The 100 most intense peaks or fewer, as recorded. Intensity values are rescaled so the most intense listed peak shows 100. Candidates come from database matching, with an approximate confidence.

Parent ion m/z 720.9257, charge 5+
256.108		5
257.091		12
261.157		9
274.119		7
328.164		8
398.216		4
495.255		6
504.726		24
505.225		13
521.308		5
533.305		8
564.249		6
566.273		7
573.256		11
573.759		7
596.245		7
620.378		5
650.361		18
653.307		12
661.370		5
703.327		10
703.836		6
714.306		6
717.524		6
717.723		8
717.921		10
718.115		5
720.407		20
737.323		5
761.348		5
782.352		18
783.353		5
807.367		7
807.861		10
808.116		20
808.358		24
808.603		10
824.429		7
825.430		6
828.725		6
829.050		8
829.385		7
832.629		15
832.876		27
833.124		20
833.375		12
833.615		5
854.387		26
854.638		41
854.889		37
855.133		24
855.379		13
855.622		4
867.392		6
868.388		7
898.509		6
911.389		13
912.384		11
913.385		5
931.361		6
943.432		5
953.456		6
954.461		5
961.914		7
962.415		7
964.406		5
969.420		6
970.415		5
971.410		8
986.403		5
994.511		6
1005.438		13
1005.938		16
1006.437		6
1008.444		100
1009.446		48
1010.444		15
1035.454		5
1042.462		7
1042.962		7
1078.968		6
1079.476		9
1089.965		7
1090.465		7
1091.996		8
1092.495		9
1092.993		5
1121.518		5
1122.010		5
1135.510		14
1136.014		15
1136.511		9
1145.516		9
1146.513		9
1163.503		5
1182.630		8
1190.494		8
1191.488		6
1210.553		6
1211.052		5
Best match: WSVADRDGDDSLTREEFTDFLHPEESPYMR (90%)
PTMs: none
Monoisotopic mass: 3599.5899 Da
Share of listed intensity explained: 39%
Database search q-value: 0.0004
From protein: Reticulocalbin-3 (AaeL_AAEL007725, A0A1S4FHL7)
Protein positions: 167-196
Organism: Aedes aegypti
Observed mass: 3599.592 Da
Order not shown by the fragments: W1-S2, V3-D10, S11-T13, R14-D19, F20-L21, P27-R30
Fragment matches: 1008.444 = y8, 1009.446 = y8 13C, 504.726 = y8(2+), 782.352 = y6, 1005.938 = y16-NH3(2+) 13C, 1010.444 = y8 13C2, 911.389 = y7, 505.225 = y8(2+) 13C, 1005.438 = y16-NH3(2+), 653.307 = y5, 573.256 = y9(2+), 703.327 = y11(2+), 717.921 = prec-NH3(5+) 13C2, 1146.513 = y9 13C, 1092.495 = y17(2+) 13C, 1145.516 = y9, 1091.996 = y17(2+), 717.723 = prec-NH3(5+) 13C, 274.119 = b2, 566.273 = y4, 1089.965 = b19-NH3(2+), 1090.465 = b19-NH3(2+) 13C, 573.759 = y9(2+) 13C, 564.249 = y9-H2O(2+), 828.725 = y20(3+), 1006.437 = y16-NH3(2+) 13C2, 717.524 = prec-NH3(5+), 1163.503 = b20-NH3(2+), 783.353 = y6 13C, 256.108 = b2-H2O, 1092.993 = y17(2+) 13C2, 398.216 = internal FLH

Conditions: The study covers Aedes aegypti and Dengue virus. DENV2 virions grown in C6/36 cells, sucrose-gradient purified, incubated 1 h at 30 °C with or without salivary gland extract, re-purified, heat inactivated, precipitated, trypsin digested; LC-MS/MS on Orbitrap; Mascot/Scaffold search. The sample was digested using trypsin.